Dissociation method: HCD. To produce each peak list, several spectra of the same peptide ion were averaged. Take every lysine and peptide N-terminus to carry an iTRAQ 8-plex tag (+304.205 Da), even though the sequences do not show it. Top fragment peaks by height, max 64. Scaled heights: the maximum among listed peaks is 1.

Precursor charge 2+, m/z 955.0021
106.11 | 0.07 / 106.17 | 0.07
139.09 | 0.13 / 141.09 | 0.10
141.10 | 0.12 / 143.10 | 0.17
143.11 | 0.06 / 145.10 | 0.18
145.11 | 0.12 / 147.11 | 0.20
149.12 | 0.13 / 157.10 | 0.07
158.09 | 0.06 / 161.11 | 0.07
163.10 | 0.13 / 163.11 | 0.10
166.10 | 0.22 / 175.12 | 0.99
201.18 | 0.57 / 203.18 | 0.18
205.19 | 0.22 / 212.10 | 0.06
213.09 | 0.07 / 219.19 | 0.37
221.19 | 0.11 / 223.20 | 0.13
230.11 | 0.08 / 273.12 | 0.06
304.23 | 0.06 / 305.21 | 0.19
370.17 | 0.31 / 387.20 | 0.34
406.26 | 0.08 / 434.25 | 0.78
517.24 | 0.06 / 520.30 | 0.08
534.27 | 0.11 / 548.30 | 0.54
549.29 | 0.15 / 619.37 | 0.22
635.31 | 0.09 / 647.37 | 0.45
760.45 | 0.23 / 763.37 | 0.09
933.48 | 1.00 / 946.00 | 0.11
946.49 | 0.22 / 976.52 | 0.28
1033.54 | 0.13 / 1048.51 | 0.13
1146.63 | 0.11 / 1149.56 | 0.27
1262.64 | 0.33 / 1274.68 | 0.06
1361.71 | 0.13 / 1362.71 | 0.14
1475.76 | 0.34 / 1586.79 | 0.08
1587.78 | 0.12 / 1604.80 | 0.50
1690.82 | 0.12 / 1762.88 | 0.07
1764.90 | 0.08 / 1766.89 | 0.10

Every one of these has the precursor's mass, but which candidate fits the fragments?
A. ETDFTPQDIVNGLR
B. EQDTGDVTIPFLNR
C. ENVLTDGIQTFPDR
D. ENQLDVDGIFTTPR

ENVLTDGIQTFPDR, choice C.

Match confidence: confident, 99%
Ion assignments: 158.09: y1-17; 175.12: y1; 212.10: internal QT-18; 213.09: internal PD; 230.11: internal QT; 273.12: y2-17; 305.21: intact tag; 370.17: y3-17; 387.20: y3; 406.26: a1; 434.25: b1; 517.24: y4-17; 520.30: a2; 534.27: y4; 548.30: b2; 549.29: b2 iso1; 619.37: a3; 635.31: y5; 647.37: b3; 760.45: b4; 763.37: y6; 933.48: y8; 946.00: parent-18^2+; 946.49: parent-17^2+; 976.52: b6; 1033.54: b7; 1048.51: y9; 1146.63: b8; 1149.56: y10; 1262.64: y11; 1274.68: b9; 1361.71: y12; 1362.71: y12 iso1; 1475.76: y13